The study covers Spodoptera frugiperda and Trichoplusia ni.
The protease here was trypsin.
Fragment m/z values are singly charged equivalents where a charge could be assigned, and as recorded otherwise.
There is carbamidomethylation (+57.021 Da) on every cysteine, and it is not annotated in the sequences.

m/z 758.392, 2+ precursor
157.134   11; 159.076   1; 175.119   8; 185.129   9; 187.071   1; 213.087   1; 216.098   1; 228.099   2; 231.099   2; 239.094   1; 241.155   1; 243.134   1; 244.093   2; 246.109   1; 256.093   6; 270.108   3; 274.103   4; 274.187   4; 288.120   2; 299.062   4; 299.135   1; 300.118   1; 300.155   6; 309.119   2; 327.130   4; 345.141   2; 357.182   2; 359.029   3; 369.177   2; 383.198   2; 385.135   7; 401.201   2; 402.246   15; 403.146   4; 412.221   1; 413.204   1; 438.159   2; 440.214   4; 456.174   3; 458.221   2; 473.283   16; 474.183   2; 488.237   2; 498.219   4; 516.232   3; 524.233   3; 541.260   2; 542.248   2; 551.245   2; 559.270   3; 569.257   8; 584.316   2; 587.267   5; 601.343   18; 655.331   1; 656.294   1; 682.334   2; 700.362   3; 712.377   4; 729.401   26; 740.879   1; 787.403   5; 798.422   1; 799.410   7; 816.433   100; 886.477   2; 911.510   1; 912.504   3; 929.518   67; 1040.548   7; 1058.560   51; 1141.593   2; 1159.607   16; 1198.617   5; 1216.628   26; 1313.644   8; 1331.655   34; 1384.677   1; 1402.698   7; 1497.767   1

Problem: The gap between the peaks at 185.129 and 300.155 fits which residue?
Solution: The peaks are 115.026 apart, matching aspartate (D) with residue mass 115.027.

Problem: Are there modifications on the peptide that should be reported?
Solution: No reportable modification.

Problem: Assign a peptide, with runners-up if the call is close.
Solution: LADGTELSQQAGAVR
Confidence in the match: 0.99

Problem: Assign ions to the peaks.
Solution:
mz,ion
175.119,y1
274.187,y2
402.246,y4
473.283,y5
601.343,y6
729.401,y7
816.433,y8
929.518,y9
1058.560,y10
1159.607,y11
1216.628,y12
1331.655,y13
1402.698,y14
185.129,b2
300.155,b3
458.221,b5
587.267,b6
584.316,y6-NH3
712.377,y7-NH3
798.422,y8-H2O
799.410,y8-NH3
911.510,y9-H2O
1040.548,y10-H2O
1141.593,y11-H2O
1198.617,y12-H2O
1313.644,y13-H2O
1384.677,y14-H2O
440.214,b5-H2O
569.257,b6-H2O
157.134,a2
559.270,a6
159.076,int. GT
187.071,int. AD
213.087,int. TE-H2O
216.098,int. SQ
231.099,int. TE
243.134,int. EL
244.093,int. ADG
256.093,int. DGT-H2O
270.108,int. GTE-H2O
274.103,int. DGT
288.120,int. GTE
345.141,int. ADGT
401.201,int. GTEL
403.146,int. DGTE

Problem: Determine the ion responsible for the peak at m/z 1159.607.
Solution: It is y11 at m/z 1159.607: the last 11 residues (TELSQQAGAVR), charge 1+.